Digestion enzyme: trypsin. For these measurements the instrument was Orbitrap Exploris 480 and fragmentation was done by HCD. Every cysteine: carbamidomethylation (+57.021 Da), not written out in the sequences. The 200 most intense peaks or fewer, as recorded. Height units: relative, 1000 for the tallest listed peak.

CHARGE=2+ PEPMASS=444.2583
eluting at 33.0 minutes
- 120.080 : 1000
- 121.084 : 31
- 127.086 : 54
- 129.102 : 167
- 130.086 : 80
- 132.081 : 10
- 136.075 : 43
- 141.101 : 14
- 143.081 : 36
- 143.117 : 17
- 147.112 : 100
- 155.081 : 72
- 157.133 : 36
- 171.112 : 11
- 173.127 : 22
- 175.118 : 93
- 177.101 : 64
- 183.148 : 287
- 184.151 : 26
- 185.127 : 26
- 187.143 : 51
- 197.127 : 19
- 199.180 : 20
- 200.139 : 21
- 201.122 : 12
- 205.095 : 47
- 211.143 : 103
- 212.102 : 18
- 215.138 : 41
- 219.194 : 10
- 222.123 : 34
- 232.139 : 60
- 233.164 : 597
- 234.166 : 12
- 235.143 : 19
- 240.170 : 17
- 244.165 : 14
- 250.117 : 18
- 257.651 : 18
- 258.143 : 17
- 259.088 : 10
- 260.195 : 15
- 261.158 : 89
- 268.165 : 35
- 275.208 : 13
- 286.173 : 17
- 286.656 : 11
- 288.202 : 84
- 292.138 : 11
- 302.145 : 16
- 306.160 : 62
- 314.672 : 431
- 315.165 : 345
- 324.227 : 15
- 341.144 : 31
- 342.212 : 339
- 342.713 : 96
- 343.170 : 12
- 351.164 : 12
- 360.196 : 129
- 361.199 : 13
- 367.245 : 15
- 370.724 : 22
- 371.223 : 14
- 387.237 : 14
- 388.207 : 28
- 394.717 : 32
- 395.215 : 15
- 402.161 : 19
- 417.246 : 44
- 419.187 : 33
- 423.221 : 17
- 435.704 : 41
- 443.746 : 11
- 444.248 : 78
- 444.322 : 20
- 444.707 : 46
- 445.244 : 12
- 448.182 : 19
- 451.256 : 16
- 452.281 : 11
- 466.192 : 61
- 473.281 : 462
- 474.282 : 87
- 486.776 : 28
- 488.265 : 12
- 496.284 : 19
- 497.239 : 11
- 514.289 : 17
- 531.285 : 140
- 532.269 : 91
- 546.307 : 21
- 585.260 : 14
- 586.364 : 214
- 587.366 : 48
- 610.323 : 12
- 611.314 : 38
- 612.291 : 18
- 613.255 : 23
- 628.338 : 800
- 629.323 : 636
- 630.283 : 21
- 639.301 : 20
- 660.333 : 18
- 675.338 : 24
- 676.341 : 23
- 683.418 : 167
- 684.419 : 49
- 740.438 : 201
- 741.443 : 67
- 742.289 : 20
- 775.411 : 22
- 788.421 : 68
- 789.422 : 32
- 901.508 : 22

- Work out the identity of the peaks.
  175.118 (y_1) | 232.139 (y_2) | 360.196 (y_3) | 473.281 (y_4) | 586.364 (y_5) | 683.418 (y_6) | 342.212 (y_6++) | 740.438 (y_7) | 370.724 (y_7++) | 205.095 (b_2) | 302.145 (b_3) | 343.170 (y_3-NH3) | 177.101 (a_2) | 268.165 (internal-GPI) | 324.227 (internal-PIL) | 452.281 (internal-PILQ) | 120.080 (immonium F) | 121.084 (immonium F isotope) | 342.713 (y_6++ isotope) | 361.199 (y_3 isotope) | 371.223 (y_7++ isotope) | 474.282 (y_4 isotope) | 587.366 (y_5 isotope) | 684.419 (y_6 isotope) | 741.443 (y_7 isotope)

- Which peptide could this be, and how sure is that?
  1) FGPILQGR (confidence 99%)

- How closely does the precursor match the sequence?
  That is an error of -0.5 ppm, since the calculated m/z is 444.2585.

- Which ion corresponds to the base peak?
  m/z: 120.080 | Ion: immonium F | Description: the immonium ion of phenylalanine

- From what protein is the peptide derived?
  Suppressor of spindle checkpoint defect 1 (such-1, Q95Q00), residues 315 to 322.